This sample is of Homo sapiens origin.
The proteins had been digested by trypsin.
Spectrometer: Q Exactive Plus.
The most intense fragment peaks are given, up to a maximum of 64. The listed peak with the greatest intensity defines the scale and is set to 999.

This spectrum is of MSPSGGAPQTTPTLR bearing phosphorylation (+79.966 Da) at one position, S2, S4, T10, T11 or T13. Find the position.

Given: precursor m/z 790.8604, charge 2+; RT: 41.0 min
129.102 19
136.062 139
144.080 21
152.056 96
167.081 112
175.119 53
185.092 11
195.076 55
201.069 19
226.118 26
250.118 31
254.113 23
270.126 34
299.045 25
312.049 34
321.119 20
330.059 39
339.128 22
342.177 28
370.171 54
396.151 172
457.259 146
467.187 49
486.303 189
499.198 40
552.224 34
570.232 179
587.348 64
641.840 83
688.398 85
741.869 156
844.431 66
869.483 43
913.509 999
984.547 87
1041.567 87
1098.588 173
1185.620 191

The modification is assigned to S2: MS(+79.97)PSGGAPQTTPTLR. Modification at S2 explains b2 at 299.045, y13²⁺ at 641.840 and y12 at 1185.620; modification at S4 does not. Fits S2, not T10: y8 at 913.509, y11 at 1098.588 and y12 at 1185.620. The evidence from y8 at 913.509, y11 at 1098.588 and y12 at 1185.620 fits S2 and not T11.

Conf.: 0.99
Peak labels: 175.119 y1, 486.303 y4, 587.348 y5, 688.398 y6, 913.509 y8, 457.259 y8²⁺, 984.547 y9, 1041.567 y10, 1098.588 y11, 1185.620 y12, 641.840 y13²⁺, 299.045 b2, 201.069 b2-H3PO4, 499.198 b6-H3PO4, 570.232 b7-H3PO4, 741.869 prec-H3PO4²⁺, 167.081 internal PS-H2O, 185.092 internal PS, 226.118 internal PQ, 370.171 internal PSGGA